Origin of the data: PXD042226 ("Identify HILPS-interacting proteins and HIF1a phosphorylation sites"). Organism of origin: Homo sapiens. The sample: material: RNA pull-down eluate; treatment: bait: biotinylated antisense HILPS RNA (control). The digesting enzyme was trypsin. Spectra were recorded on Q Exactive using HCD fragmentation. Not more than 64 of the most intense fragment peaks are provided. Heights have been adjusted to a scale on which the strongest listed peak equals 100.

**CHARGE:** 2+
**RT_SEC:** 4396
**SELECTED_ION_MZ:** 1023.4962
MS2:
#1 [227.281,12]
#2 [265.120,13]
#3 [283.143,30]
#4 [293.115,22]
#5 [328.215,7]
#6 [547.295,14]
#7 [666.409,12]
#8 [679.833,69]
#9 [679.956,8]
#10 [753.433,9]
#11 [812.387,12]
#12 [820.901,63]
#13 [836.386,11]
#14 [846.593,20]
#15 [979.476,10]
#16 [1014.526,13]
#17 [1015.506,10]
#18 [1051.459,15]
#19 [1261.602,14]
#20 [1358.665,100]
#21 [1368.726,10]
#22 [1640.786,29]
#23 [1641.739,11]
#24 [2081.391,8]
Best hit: EYIPGQPPLSQSSDSSPTR, probability 90%
Chemical formula: C87H136N24O33
Calculated mass: 2044.9702 Da
Precursor error: +3.8 ppm
Intensity explained: 73%
Cleavages seen: 6 of 18
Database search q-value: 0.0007
Protein: Bifunctional glutamate/proline--tRNA ligase (EPRS1, P07814)
Residues: 871-889
Protein's organism: Homo sapiens
Order not fixed by the main ion series: E1-Y2, P4-Q6, P8-L9, S10-Q11, S12-R19
Labelled peaks: a2 265.120, internal-PGQ 283.143, b2 293.115, y13++ 679.833, y16-NH3++ 812.387, y16++ 820.901, y8 836.386, y10 1051.459, y12 1261.602, y13 1358.665, y16 1640.786